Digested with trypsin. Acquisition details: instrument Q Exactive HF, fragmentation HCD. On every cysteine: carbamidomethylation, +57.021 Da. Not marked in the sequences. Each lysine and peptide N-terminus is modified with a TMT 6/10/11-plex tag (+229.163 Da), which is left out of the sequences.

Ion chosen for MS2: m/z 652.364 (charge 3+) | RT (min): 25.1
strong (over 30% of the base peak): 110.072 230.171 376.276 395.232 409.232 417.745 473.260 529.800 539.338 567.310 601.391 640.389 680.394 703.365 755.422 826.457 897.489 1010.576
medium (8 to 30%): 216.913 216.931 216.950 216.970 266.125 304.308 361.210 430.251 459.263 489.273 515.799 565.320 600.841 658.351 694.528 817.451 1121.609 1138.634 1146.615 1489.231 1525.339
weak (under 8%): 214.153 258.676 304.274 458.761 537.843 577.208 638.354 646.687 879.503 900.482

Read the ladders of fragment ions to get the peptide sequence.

For the precursor at m/z 652.364 in charge state 3+, the neutral mass is 1954.070 Da.

y-ion series, C-terminus onward, starting at 19.018 (water plus a proton):
y1 376.276: +357.258 = K(+229.16)
y2 539.338: +163.062 = Y
y3 640.389: +101.051 = T
y4 755.422: +115.033 = D
y5 826.457: +71.035 = A
y6 897.489: +71.032 = A
y7 1010.576: +113.087 = L/I
y8 1138.634: +128.058 = Q
Delta (MH+ - last y): 816.44 = a stretch of undetermined residues

b ions: N-terminus first, starting mass one proton (1.007):
b2 430.251: +429.244 = a gap (could be A + E, after taking off the terminal +229.16, in either order)
b3 567.310: +137.059 = H
b4 680.394: +113.084 = L/I
b5 817.451: +137.057 = H

That gives [gap 429.244]HLHQLAADTYK; these steps do not settle the rest. Each L may be isoleucine.

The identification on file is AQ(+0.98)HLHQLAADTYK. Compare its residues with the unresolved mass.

(+229.16)-AQ(+0.98) accounts for the 429.244 gap (calc. 429.243).
Its calculated mass is 1954.068 Da, and the precursor gives 1954.070.

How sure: confident, 98%
Peak identities: 897.489 is y6, 473.260 is b6^2+, 110.072 is imm H, 680.394 is b4, 826.457 is y5, 567.310 is b3, 640.389 is y3, 1010.576 is y7, 409.232 is b5^2+, 755.422 is y4, 529.800 is b7^2+, 376.276 is y1, 539.338 is y2, 230.171 is cleaved tag, 266.125 is HQ internal, 817.451 is b5, 430.251 is b2, 1138.634 is y8, 565.320 is b8^2+, 600.841 is b9^2+, 1121.609 is y8-NH3, 658.351 is b10^2+, 646.687 is parent-NH3^3+, 638.354 is y9^2+